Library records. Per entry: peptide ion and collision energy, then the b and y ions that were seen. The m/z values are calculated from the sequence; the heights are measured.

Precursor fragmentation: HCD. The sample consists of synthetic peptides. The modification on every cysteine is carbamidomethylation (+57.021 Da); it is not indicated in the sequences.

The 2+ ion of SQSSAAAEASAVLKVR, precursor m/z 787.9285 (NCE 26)
175.119 24 y1
216.098 45 b2
274.187 11 y2
303.130 9 b3
402.282 12 y3
461.199 15 b5
515.366 9 y4
532.236 9 b6
557.833 9 y11²⁺
636.867 35 y13²⁺
680.383 67 y14²⁺
685.472 12 y6
732.316 9 b8
772.504 42 y7
843.541 77 y8
972.584 82 y9
1043.621 100 y10
1114.658 88 y11
1185.695 30 y12
1272.727 14 y13
1359.759 45 y14

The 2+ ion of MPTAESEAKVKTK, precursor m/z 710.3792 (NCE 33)
147.113 9 y1
229.101 12 b2
248.160 30 y2
330.148 22 b3
376.255 18 y3
401.185 9 b4
445.769 3 y8²⁺
475.324 10 y4
510.290 3 y9²⁺
530.228 14 b5
545.809 7 y10²⁺
586.803 4 b11²⁺
596.333 20 y11²⁺
603.419 8 y5
617.260 3 b6
637.326 10 b12²⁺
644.859 100 y12²⁺
674.456 12 y6
746.303 4 b7
803.499 8 y7
817.340 4 b8
890.531 32 y8
945.435 6 b9
1019.573 24 y9
1044.503 12 b10
1090.610 31 y10
1172.598 6 b11
1191.658 38 y11
1273.646 2 b12
1288.711 14 y12

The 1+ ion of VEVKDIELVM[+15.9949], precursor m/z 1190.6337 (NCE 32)
166.053 12 y1
229.118 70 b2
265.122 12 y2
328.187 27 b3
378.206 3 y3
456.282 25 b4
571.309 100 b5
684.393 54 b6
813.435 47 b7
863.454 8 y7
926.519 40 b8
962.523 5 y8
1025.588 25 b9

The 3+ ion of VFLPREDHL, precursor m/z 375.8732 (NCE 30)
132.102 8 y1
247.144 9 b2
269.161 14 y2
383.696 72 y6²⁺
440.238 49 y7²⁺
513.230 2 y4
513.772 40 y8²⁺
669.331 4 y5
766.384 100 y6
857.452 2 b7
879.468 5 y7

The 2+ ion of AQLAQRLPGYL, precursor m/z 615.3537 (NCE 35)
132.102 22 y1
200.103 60 b2
295.165 24 y2
313.187 30 b3
334.696 4 b6²⁺
352.187 4 y3
384.224 10 b4
391.238 3 b7²⁺
449.239 53 y4
459.264 2 y8²⁺
468.275 2 b9²⁺
512.283 1 b5
549.806 3 b10²⁺
562.324 6 y5
668.384 44 b6
718.425 21 y6
781.468 51 b7
846.483 45 y7
917.520 100 y8
935.542 25 b9
1030.604 14 y9
1098.605 8 b10
1158.663 2 y10

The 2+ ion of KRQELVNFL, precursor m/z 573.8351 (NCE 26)
132.102 5 y1
279.170 49 y2
285.203 3 b2
328.198 3 b5²⁺
377.732 7 b6²⁺
393.213 14 y3
413.262 4 b3
434.754 44 b7²⁺
492.282 4 y4
508.288 100 b8²⁺
542.305 7 b4
605.366 2 y5
655.389 21 b5
754.457 71 b6
868.500 64 b7
1015.568 8 b8

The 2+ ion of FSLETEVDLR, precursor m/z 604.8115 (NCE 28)
175.119 5 y1
235.108 30 b2
288.203 42 y2
348.192 5 b3
366.698 2 y6²⁺
403.230 11 y3
431.219 4 y7²⁺
477.234 9 b4
487.761 9 y8²⁺
502.298 16 y4
531.277 2 y9²⁺
578.282 3 b5
631.341 26 y5
707.325 3 b6
732.389 100 y6
806.393 2 b7
861.431 77 y7
921.420 3 b8
974.515 54 y8
1061.547 29 y9

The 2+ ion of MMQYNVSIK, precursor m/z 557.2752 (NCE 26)
147.113 9 y1
260.197 2 y2
263.088 28 b2
347.229 18 y3
391.147 14 b3
426.235 9 y7²⁺
446.297 4 y4
491.755 17 y8²⁺
560.340 16 y5
723.404 56 y6
851.462 100 y7
967.438 3 b8
982.503 35 y8

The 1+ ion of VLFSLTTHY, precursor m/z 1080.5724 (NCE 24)
319.140 38 y2
420.188 33 y3
521.235 33 y4
560.344 5 b5
634.320 11 y5
661.392 6 b6
721.352 19 y6
762.440 13 b7
868.420 17 y7
899.499 100 b8

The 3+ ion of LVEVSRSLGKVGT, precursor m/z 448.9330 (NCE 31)
120.066 7 y1
177.087 4 y2
213.160 18 b2
276.155 3 y3
342.202 2 b3
386.222 3 b7²⁺
404.250 1 y4
442.764 2 b8²⁺
452.764 9 y9²⁺
461.272 5 y5
502.298 22 y10²⁺
566.820 100 y11²⁺
616.354 29 y12²⁺
661.388 2 y7
771.436 2 b7
904.521 2 y9
1003.589 1 y10